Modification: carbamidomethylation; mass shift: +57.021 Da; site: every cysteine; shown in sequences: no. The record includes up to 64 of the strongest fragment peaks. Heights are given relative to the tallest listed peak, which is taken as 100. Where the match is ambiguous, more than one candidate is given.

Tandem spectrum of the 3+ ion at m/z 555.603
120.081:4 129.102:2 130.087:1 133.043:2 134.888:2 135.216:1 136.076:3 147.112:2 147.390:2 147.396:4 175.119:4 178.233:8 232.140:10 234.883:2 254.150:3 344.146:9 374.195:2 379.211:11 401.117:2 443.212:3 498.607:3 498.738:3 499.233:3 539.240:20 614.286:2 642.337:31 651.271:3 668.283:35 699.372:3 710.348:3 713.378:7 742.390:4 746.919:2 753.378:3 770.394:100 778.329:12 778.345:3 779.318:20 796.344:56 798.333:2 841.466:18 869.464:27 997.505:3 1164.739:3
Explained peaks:
| m/z | ion |
|---|---|
| 120.081 | imm F |
| 133.043 | imm C(cam) |
| 175.119 | y1 |
| 232.140 | y2 |
| 379.211 | y3 |
| 539.240 | y4 |
| 642.337 | b5 |
| 668.283 | y5 |
| 713.378 | b6 |
| 753.378 | b7-17 |
| 770.394 | b7 |
| 778.329 | y6-18 |
| 779.318 | y6-17 |
| 796.344 | y6 |
| 841.466 | a8 |
| 869.464 | b8 |
Peptide candidates:
#1 RLWADAGVQECFGR (confidence 0.99)
Formula: C72H109N23O21S | Calculated mass: 1663.7889 Da | Bonds covered: 9 of 13 | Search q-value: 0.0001 | Neutral mass: 1663.787 Da

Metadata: The study's record names Spodoptera frugiperda and Trichoplusia ni. Sample details: strain: High Five; material: cells; extract: tryptic peptides, high pH reversed-phase prefractionated; method: MaxQuant Andromeda peak list, HCD FTMS. Cleavage enzyme: trypsin. Processing: isotope clusters collapsed and converted to charge 1; other peaks left as measured.